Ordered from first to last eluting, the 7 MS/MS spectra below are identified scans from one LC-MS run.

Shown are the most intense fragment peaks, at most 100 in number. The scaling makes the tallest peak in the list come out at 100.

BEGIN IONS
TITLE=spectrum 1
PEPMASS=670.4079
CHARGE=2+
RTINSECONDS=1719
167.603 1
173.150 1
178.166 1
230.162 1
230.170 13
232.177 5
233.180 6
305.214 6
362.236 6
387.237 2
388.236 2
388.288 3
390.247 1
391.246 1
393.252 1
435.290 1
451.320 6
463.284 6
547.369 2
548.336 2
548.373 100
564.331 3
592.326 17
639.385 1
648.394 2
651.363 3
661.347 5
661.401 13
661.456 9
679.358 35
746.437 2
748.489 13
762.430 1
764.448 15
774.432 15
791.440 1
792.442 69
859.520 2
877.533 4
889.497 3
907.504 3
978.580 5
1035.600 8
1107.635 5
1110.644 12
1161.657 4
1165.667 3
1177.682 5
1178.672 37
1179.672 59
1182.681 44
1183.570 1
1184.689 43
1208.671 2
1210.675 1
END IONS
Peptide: (tmtpro)-GTESLPK(tmtpro) (confident)
Precursor mass error: +0.6 ppm; Taxon: Mus musculus; Precursor neutral mass: 1338.801 Da; Order not shown by the fragments: none
Identified fragments:
  305.21 cleaved tag
  362.24 b1
  435.29 a2
  451.32 y1
  463.28 b2
  548.37 y2
  564.33 a3
  592.33 b3
  651.36 a4
  661.35 b4-H2O
  661.40 precursor-H2O++
  661.46 y3
  679.36 b4
  748.49 y4
  764.45 a5
  774.43 b5-H2O
  792.44 b5
  859.52 y5-H2O
  877.53 y5
  889.50 b6
  978.58 y6

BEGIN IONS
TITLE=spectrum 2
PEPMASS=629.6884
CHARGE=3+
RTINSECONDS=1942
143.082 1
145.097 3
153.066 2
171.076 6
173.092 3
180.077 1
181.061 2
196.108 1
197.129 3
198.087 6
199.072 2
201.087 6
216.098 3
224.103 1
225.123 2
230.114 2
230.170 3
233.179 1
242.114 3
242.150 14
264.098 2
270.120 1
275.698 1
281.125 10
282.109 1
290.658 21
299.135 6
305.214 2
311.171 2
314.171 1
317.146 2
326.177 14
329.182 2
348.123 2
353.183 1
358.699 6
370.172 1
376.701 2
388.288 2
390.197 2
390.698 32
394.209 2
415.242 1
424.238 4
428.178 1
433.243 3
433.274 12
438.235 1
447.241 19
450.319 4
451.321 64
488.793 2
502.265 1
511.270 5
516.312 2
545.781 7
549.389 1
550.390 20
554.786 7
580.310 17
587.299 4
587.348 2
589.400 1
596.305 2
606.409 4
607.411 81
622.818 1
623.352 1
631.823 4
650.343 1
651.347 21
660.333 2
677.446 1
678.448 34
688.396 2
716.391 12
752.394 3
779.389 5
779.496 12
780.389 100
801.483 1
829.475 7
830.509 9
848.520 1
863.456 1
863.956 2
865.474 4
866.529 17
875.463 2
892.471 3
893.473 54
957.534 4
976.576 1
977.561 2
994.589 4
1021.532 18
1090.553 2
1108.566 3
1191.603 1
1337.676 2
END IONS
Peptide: (tmtpro)-QM(ox)AEIQSTAGVK(tmtpro) (confident)
Precursor mass error: +0.3 ppm; Taxon: Mus musculus; Precursor neutral mass: 1886.043 Da; Order not shown by the fragments: none
Identified fragments:
  145.10 internal TA-CO
  173.09 internal TA
  198.09 internal QS-H2O
  201.09 internal AE
  216.10 internal QS
  230.11 internal TAG
  242.15 internal IQ
  275.70 y2++
  299.14 internal QST-H2O
  305.21 cleaved tag
  311.17 internal IQS-H2O
  314.17 internal AEI
  317.15 internal QST
  329.18 internal IQS
  348.12 internal M(ox)AE
  433.27 b1
  451.32 y1
  488.79 y7-H2O++
  516.31 b2-CH4SO
  550.39 y2
  580.31 b2
  587.35 b3-CH4SO
  589.40 y3-H2O
  607.41 y3
  623.35 a3
  651.35 b3
  678.45 y4
  716.39 b4-CH4SO
  752.39 a4
  779.50 y5
  780.39 b4
  829.48 b5-CH4SO
  848.52 y6-H2O
  865.47 a5
  866.53 y6
  875.46 b5-H2O
  893.47 b5
  957.53 b6-CH4SO
  976.58 y7-H2O
  977.56 y7-NH3
  994.59 y7
  1021.53 b6
  1090.55 b7-H2O
  1108.57 b7
  1191.60 b8-H2O
  1337.68 b10

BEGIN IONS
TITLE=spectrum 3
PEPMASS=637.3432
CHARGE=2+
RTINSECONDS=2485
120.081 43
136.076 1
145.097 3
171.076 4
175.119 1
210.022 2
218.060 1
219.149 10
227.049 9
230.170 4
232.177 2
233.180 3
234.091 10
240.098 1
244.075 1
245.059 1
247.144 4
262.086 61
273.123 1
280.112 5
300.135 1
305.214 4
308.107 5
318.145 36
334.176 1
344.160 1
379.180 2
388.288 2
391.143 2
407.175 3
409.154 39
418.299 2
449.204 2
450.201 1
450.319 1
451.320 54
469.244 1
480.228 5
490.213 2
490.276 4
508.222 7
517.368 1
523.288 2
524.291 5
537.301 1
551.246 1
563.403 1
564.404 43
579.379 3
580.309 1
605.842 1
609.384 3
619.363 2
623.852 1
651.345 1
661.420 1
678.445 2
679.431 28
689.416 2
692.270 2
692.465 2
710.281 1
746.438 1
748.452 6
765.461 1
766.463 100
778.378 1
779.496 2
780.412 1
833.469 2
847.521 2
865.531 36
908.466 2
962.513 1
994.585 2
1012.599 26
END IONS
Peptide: TC(cam)FVSDLK(tmtpro) (confident)
Precursor mass error: +0.8 ppm; Taxon: Mus musculus; Precursor neutral mass: 1272.672 Da; Order not shown by the fragments: T1-C2
Identified fragments:
  120.08 imm. F
  219.15 internal FV-CO
  234.09 a2
  244.08 b2-H2O
  247.14 internal FV
  262.09 b2
  280.11 internal C(cam)F-CO
  305.21 cleaved tag
  308.11 internal C(cam)F
  334.18 internal FVS
  391.14 b3-H2O
  407.18 internal C(cam)FV
  409.15 b3
  449.20 internal FVSD
  451.32 y1
  480.23 a4
  490.21 b4-H2O
  508.22 b4
  564.40 y2
  661.42 y3-H2O
  679.43 y3
  692.27 b6-H2O
  710.28 b6
  748.45 y4-H2O
  766.46 y4
  847.52 y5-H2O
  865.53 y5
  994.59 y6-H2O
  1012.60 y6

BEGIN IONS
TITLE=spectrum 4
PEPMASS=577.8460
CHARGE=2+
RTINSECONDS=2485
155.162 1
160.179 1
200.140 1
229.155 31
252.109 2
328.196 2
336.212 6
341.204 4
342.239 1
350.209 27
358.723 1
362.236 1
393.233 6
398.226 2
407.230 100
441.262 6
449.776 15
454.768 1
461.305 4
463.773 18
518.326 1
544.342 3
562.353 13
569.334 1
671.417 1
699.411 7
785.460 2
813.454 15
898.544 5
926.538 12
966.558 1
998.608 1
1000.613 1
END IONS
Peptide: (tmtpro)-GVTHNIPL (confident)
Precursor mass error: -0.5 ppm; Taxon: Mus musculus; Precursor neutral mass: 1153.677 Da; Order not shown by the fragments: P7-L8
Identified fragments:
  229.16 y2
  252.11 internal HN
  341.20 b4-H2O++
  342.24 y3
  350.21 b4++
  362.24 b1
  398.23 b5-H2O++
  407.23 b5++
  454.77 b6-H2O++
  461.31 b2
  463.77 b6++
  544.34 b3-H2O
  562.35 b3
  569.33 precursor-NH3++
  671.42 a4
  699.41 b4
  785.46 a5
  813.45 b5
  898.54 a6
  926.54 b6

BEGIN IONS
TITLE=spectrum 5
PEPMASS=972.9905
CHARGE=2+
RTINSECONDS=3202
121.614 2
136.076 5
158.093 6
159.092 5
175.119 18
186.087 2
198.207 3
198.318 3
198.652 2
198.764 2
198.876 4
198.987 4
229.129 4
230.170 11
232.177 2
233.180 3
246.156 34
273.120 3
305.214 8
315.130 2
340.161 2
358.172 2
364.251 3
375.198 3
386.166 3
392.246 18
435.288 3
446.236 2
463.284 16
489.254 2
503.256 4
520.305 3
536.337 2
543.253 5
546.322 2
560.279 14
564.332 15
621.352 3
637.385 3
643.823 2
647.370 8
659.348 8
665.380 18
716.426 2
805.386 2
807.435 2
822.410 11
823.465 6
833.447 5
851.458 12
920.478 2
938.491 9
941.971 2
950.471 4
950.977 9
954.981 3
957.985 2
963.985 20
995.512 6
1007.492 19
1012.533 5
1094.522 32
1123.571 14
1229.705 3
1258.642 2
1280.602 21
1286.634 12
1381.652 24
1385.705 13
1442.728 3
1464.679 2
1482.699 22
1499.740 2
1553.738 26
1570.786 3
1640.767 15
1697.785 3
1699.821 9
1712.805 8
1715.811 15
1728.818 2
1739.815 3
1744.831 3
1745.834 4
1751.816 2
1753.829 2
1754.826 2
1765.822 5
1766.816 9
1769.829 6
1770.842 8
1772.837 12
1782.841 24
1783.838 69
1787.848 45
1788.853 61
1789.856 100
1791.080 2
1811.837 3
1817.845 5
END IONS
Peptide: (tmtpro)-SATTWSGQYVGGAEAR (confident)
Precursor mass error: +0.1 ppm; Taxon: Streptomyces avidinii; Precursor neutral mass: 1943.966 Da; Order not shown by the fragments: none
Identified fragments:
  136.08 imm. Y
  158.09 y1-NH3
  159.09 imm. W
  175.12 y1
  186.09 internal GQ
  229.13 y2-NH3
  246.16 y2
  273.12 internal SGQ
  305.21 cleaved tag
  315.13 internal GGAE
  358.17 y3-NH3
  364.25 a1
  375.20 y3
  392.25 b1
  435.29 a2
  446.24 y4
  463.28 b2
  503.26 y5
  536.34 a3
  543.25 y6-NH3
  546.32 b3-H2O
  560.28 y6
  564.33 b3
  637.39 a4
  647.37 b4-H2O
  659.35 y7
  665.38 b4
  805.39 y8-NH3
  822.41 y8
  823.47 a5
  833.45 b5-H2O
  851.46 b5
  920.48 b6-H2O
  938.49 b6
  950.47 y9
  963.99 precursor-H2O++
  995.51 b7
  1007.49 y10
  1094.52 y11
  1123.57 b8
  1258.64 a9
  1280.60 y12
  1286.63 b9
  1381.65 y13
  1385.71 b10
  1442.73 b11
  1464.68 y14-H2O
  1482.70 y14
  1499.74 b12
  1553.74 y15
  1570.79 b13
  1699.82 b14
  1753.83 b15-NH3
  1754.83 b15-NH3 isotope

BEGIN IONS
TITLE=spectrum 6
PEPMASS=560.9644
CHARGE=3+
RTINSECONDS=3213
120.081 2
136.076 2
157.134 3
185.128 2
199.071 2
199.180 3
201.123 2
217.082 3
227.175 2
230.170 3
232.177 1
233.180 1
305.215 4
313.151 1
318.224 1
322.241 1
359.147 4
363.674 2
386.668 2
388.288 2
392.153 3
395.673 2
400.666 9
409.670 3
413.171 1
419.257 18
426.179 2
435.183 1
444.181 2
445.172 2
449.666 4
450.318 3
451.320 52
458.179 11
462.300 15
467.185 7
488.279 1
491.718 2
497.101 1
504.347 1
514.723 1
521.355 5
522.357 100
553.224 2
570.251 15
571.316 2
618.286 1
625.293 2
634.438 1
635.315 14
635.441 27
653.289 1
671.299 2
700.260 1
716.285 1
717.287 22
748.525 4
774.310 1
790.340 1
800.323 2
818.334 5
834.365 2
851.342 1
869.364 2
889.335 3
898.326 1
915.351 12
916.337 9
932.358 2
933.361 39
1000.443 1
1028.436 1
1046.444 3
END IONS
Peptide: (tmtpro)-NC(triox)M(ox)TDLLAK(tmtpro) (probable)
Precursor mass error: -0.3 ppm; Taxon: Mus musculus; Precursor neutral mass: 1679.871 Da; Order not shown by the fragments: none
Identified fragments:
  157.13 internal LA-CO
  185.13 internal LA
  199.07 internal TD-H2O
  199.18 internal LL-CO
  217.08 internal TD
  227.18 internal LL
  305.22 cleaved tag
  318.22 y3++
  419.26 b1
  451.32 y1
  504.35 y2-H2O
  522.36 y2
  553.22 b2-NH3
  570.25 b2
  635.44 y3
  653.29 b3-CH4SO
  700.26 b3-NH3
  717.29 b3
  748.53 y4
  790.34 a4
  800.32 b4-H2O
  818.33 b4
  869.36 b5-CH4SO
  915.35 b5-H2O
  916.34 b5-NH3
  933.36 b5
  1028.44 b6-H2O
  1046.44 b6

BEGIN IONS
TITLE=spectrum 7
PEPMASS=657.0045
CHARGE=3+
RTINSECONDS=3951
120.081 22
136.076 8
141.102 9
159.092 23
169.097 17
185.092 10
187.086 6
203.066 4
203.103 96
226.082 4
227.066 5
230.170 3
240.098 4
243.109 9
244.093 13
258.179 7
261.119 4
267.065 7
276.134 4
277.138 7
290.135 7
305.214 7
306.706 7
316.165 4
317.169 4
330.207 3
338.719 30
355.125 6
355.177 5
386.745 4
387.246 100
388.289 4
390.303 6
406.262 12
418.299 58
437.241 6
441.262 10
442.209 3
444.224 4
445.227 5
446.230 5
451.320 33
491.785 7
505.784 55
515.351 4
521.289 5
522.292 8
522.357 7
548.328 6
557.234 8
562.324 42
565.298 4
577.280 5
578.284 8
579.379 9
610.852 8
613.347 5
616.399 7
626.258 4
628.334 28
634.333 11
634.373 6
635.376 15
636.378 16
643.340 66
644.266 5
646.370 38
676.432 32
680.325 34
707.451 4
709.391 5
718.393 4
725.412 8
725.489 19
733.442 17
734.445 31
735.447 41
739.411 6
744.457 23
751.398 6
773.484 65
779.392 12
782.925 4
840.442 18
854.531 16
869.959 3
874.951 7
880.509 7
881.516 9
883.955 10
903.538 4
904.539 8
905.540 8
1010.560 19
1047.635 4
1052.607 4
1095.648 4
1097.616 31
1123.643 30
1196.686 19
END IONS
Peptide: (tmtpro)-TPLQHELPAWSDSPS (confident)
Precursor mass error: +0.2 ppm; Taxon: Mus musculus; Precursor neutral mass: 1967.992 Da; Order not shown by the fragments: P2-L3, P14-S15
Identified fragments:
  159.09 imm. W
  185.09 y2-H2O
  203.10 y2
  290.14 y3
  305.21 cleaved tag
  355.18 internal PAW
  406.26 b1
  441.26 b5++
  442.21 internal PAWS
  505.78 b6++
  557.23 internal PAWSD
  562.32 b7++
  610.85 b8++
  616.40 b3
  644.27 internal PAWSDS
  646.37 b9++
  718.39 internal PLQHEL
  739.41 b10++
  744.46 b4
  782.93 b11++
  840.44 b12++
  874.95 b13-H2O++
  881.52 b5
  883.96 b13++
  1010.56 b6
  1095.65 a7
  1123.64 b7

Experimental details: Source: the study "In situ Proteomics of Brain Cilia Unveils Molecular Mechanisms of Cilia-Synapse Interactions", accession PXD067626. Sampled organism(s): Mus musculus. The sample: extract: streptavidin-enriched biotinylated proteins; fraction: fraction 5. Protease: trypsin. Method used for fragmentation: HCD.